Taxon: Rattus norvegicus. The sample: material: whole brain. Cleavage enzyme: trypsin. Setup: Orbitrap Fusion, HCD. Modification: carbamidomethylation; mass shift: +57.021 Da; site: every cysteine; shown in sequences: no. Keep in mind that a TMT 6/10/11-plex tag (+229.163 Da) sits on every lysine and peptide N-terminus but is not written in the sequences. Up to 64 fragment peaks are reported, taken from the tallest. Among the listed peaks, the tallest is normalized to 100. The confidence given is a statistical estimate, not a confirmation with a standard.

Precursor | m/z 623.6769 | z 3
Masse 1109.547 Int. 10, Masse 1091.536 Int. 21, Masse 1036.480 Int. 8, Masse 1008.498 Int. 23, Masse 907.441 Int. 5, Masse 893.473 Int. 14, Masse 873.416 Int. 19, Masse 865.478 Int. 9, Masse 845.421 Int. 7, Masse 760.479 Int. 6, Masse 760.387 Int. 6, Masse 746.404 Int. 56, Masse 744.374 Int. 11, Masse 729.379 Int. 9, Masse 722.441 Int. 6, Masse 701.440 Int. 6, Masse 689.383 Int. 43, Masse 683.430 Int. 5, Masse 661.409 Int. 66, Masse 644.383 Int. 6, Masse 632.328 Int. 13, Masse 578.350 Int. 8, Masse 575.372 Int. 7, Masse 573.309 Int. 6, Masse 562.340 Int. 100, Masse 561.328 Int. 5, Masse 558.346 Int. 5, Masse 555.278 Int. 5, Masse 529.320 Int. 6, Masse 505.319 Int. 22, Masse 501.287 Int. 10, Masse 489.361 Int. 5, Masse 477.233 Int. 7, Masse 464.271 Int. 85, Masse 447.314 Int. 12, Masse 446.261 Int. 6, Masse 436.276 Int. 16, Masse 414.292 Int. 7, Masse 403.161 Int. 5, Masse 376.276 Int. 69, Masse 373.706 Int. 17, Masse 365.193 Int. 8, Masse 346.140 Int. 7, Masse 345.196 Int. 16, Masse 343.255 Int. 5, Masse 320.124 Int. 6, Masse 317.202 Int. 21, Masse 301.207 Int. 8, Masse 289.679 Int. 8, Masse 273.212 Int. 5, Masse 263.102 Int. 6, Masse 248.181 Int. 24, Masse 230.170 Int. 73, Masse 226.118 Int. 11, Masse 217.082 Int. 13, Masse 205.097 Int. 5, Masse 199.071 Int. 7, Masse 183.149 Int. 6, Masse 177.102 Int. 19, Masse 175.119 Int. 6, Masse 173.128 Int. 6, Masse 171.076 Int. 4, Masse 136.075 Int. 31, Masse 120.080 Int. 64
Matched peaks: y1 (376.276) | y2 (505.319) | y3 (562.340) | y4 (661.409) | y5 (760.479) | b1 (317.202) | b2 (464.271) | b3 (561.328) | b4 (689.383) | b5 (746.404) | b6 (893.473) | b7 (1008.498) | b8 (1109.547) | y4-17 (644.383) | b2-18 (446.261) | b5-17 (729.379) | b8-18 (1091.536) | a2 (436.276) | a6 (865.478) | internal GF-28 (177.102) | internal DT-18 (199.071) | internal GF (205.097) | internal DT (217.082) | internal PQ (226.118) | internal FD (263.102) | internal GFD (320.124) | immonium F (120.080) | whole tag (230.170)
Suggested sequence: SFPQGFDTVVGEK (confidence 99%)
Error: +0.2 ppm; Explained intensity: 71%; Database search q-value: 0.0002; Protein's organism: Rattus norvegicus; Neutral mass: 1868.009 Da; Order not shown by the fragments: none